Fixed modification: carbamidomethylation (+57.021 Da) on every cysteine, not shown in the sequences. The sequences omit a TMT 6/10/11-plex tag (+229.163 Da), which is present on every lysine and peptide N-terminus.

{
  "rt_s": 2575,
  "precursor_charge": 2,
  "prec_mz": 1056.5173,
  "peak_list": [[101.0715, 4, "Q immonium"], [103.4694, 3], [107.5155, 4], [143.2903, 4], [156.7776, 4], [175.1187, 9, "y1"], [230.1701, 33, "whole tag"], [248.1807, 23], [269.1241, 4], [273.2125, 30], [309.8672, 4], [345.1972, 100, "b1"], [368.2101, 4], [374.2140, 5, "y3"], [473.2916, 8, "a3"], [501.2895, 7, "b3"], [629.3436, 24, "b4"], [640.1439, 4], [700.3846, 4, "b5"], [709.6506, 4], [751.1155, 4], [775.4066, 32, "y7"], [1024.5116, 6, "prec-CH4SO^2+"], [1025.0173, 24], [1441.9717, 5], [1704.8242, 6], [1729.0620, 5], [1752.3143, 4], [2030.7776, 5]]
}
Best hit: N(deam)GVQAM(ox)VEFDSVQSAQR
P(correct): 0.85
Competing matches: none in contention
PTMs: deamidation on N1 and oxidation on M6 | Molecular formula: C85[13C]4H143N24[15N]O32S | Theoretical neutral mass: 2111.0156 Da | Error: +2.1 ppm | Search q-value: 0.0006 | Protein: Heterogeneous nuclear ribonucleoprotein L (Hnrnpl, Q8R081) | Taxon: Mus musculus | Measured neutral mass: 2111.020 Da

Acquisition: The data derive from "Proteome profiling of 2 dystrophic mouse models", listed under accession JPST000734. The sample was obtained from Mus musculus. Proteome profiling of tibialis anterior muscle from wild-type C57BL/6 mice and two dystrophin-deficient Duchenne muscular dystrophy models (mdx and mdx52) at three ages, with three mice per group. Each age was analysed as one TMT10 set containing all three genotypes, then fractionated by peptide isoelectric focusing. Recorded for this sample: strain: C57BL/6 background; material: tibialis anterior muscle; health: mixed: healthy and Duchenne muscular dystrophy models; multiplexed genotypes: wild type, mdx, mdx52 (3 mice each); fraction: IEF fraction 04. Digested with trypsin. The mass spectrometer used was Q Exactive, with HCD as the fragmentation method.